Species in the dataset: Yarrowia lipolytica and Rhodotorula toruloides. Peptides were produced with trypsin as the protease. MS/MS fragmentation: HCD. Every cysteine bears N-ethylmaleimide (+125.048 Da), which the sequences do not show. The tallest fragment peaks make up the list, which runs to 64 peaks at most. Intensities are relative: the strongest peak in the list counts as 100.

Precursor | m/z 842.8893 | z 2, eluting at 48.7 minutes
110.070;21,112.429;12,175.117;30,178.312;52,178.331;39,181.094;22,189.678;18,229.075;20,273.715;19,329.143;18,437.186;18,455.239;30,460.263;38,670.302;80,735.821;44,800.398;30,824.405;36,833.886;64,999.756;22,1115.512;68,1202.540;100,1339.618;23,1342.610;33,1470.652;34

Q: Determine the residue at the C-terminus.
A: R = arginine.

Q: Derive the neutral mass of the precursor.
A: That works out to 1683.764 Da: (m/z − 1.00728) × 2.

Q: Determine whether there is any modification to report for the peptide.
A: No.

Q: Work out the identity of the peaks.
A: {"y1 +R": 175.117, "y3 +WV": 460.263, "y7": 800.398, "y10 +GEE": 1115.512, "y11 +S": 1202.540, "y12 +H": 1339.618, "y12(2+)": 670.302, "y13 +M": 1470.652, "y13(2+)": 735.821, "parent-H2O(2+)": 833.886, "H immonium": 110.070}

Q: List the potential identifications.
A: LTMHSGEEGPADWVR, secure

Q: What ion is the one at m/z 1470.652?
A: The peak at m/z 1470.652 comes from y13, that is, the last 13 residues (MHSGEEGPADWVR), charge 1+.

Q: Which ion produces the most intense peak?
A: Peak at m/z 1202.540, assigned y11: the last 11 residues (SGEEGPADWVR), charge 1+.

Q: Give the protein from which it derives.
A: Adenine deaminase (FGENESH: predicted gene_9.407, A0A0K3CL68, Rhodotorula toruloides), residues 728 to 742 (not unique: other genes encoding it, 1).